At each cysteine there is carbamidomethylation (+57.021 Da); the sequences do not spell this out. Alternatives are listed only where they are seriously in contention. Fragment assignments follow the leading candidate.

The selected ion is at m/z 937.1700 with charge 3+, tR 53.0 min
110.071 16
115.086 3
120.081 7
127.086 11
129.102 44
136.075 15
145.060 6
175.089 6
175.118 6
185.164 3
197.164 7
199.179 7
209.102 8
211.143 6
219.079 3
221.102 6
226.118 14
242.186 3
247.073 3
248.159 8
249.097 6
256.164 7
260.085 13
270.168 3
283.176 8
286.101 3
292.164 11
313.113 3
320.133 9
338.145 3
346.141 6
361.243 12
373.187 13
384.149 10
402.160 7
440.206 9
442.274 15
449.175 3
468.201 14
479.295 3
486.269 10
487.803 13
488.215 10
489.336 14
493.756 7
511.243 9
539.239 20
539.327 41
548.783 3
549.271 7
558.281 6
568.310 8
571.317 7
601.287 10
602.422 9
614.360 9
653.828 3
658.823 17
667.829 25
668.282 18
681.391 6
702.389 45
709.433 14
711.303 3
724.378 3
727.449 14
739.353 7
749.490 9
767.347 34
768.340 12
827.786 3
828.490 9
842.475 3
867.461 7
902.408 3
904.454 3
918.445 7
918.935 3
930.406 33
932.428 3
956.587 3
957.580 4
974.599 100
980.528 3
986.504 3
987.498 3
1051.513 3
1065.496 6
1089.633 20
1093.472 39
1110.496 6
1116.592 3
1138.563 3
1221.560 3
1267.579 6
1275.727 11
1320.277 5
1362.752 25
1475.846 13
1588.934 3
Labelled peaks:
immonium H 110.071
immonium F 120.081
y1-H2O 129.102
immonium Y 136.075
a2 175.089
HA internal 209.102
PQ internal 226.118
KL internal 242.186
y2 248.159
YK internal 292.164
HAE-H2O internal 320.133
HAE internal 338.145
y3 361.243
PQF internal 373.187
a4 440.206
b4 468.201
y8-NH3^2 479.295
PQFL internal 486.269
y8^2 487.803
DPQF internal 488.215
y4 489.336
a5 511.243
b5 539.239
YYKL internal 568.310
y5 602.422
PQFLK internal 614.360
b11-H2O^2 658.823
b11^2 667.829
b6 668.282
b12^2 724.378
PQFLKL internal 727.449
a7 739.353
y6 749.490
b7 767.347
b16^2 918.445
b8 930.406
y8-H2O 956.587
y8-NH3 957.580
y8 974.599
y9 1089.633
b9 1093.472
b10 1221.560
y11 1275.727
y12 1362.752
y13 1475.846
y14 1588.934
Ranking:
  AMQHAEVYYKLISSVDPQFLKLTK 99%
Modifications: none; Observed mass: 2808.488 Da

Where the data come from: In terms of species, the sample is from Homo sapiens. Digestion was done with trypsin. Fragmented using HCD.